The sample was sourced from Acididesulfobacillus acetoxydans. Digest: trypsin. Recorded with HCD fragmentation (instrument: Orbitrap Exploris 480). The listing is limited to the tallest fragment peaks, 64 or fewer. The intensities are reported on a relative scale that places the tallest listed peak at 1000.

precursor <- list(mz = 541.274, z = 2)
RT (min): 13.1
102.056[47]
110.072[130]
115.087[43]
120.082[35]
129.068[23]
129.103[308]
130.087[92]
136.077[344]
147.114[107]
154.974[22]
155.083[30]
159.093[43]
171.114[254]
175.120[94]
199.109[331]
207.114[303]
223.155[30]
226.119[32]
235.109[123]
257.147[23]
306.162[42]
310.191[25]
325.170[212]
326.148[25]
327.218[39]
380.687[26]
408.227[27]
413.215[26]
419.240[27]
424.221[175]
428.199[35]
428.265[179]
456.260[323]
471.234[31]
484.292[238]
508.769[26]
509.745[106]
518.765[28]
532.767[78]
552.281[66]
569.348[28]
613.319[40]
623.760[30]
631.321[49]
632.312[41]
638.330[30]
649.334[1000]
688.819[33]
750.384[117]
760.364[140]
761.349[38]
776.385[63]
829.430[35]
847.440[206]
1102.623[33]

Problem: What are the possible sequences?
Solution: {"YAPTPGSFNK": "99%"}

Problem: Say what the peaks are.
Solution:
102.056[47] [?]
110.072[130] [?]
115.087[43] [?]
120.082[35] [imm. F]
129.068[23] [?]
129.103[308] [y1-H2O+]
130.087[92] [y1-NH3+]
136.077[344] [imm. Y]
147.114[107] [y1+]
154.974[22] [?]
155.083[30] [int PG]
159.093[43] [?]
171.114[254] [int PT-CO]
175.120[94] [?]
199.109[331] [int PT]
207.114[303] [a2+]
223.155[30] [?]
226.119[32] [?]
235.109[123] [b2+]
257.147[23] [?]
306.162[42] [?]
310.191[25] [?]
325.170[212] [y6++]
326.148[25] [?]
327.218[39] [?]
380.687[26] [?]
408.227[27] [y3+]
413.215[26] [?]
419.240[27] [?]
424.221[175] [y8++]
428.199[35] [?]
428.265[179] [?]
456.260[323] [?]
471.234[31] [?]
484.292[238] [?]
508.769[26] [?]
509.745[106] [?]
518.765[28] [?]
532.767[78] [?]
552.281[66] [y5+]
569.348[28] [?]
613.319[40] [?]
623.760[30] [?]
631.321[49] [y6-H2O+]
632.312[41] [y6-NH3+]
638.330[30] [?]
649.334[1000] [y6+]
688.819[33] [?]
750.384[117] [y7+]
760.364[140] [?]
761.349[38] [?]
776.385[63] [?]
829.430[35] [y8-H2O+]
847.440[206] [y8+]
1102.623[33] [?]

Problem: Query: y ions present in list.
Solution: y1, y3, y5, y6, y7 and y8.

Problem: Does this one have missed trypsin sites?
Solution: Count: 0.